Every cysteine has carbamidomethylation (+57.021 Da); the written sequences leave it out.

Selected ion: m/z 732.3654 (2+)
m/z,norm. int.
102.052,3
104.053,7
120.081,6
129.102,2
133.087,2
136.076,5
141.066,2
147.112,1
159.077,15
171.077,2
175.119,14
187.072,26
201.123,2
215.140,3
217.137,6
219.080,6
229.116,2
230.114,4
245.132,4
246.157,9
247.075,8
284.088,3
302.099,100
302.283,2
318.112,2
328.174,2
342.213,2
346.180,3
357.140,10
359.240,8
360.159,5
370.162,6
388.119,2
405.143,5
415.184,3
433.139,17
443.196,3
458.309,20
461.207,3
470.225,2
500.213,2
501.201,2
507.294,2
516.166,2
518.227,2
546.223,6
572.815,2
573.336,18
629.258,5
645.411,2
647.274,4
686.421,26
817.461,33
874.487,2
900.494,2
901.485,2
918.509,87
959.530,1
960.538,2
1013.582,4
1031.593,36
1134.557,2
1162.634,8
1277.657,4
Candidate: DADMLTMLDVLAR - confident
Mass error: +0.2 ppm
Matched intensity: 86%
Bonds covered: 11 of 12
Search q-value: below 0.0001
Protein: glycerophosphodiester phosphodiesterase (Esi_0132_0008, D8LEK2)
Fragment matches: 175.119 is y1, 246.157 is y2, 359.240 is y3, 458.309 is y4, 573.336 is y5, 686.421 is y6, 817.461 is y7, 918.509 is y8, 1031.593 is y9, 1162.634 is y10, 1277.657 is y11, 187.072 is b2, 302.099 is b3, 433.139 is b4, 546.223 is b5, 647.274 is b6, 342.213 is y3-NH3, 900.494 is y8-H2O, 901.485 is y8-NH3, 1013.582 is y9-H2O, 507.294 is y9-H2O 2+, 572.815 is y10-H2O 2+, 284.088 is b3-H2O, 629.258 is b6-H2O, 159.077 is a2, 405.143 is a4, 518.227 is a5, 215.140 is internal LT, 217.137 is internal ML-CO, 219.080 is internal DM-CO, 245.132 is internal ML, 247.075 is internal DM, 318.112 is internal ADM, 346.180 is internal MLT, 360.159 is internal DML, 461.207 is internal DMLT, 104.053 is imm. M

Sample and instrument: The sample comes from Ectocarpus siliculosus. Sample conditions: strain: Ec32; material: histones from isolated nuclei; extract: acid-extracted histones, SDS-PAGE gel band, protease digest. Proteolysis was carried out with trypsin. Acquisition: HCD on Q Exactive HF-X.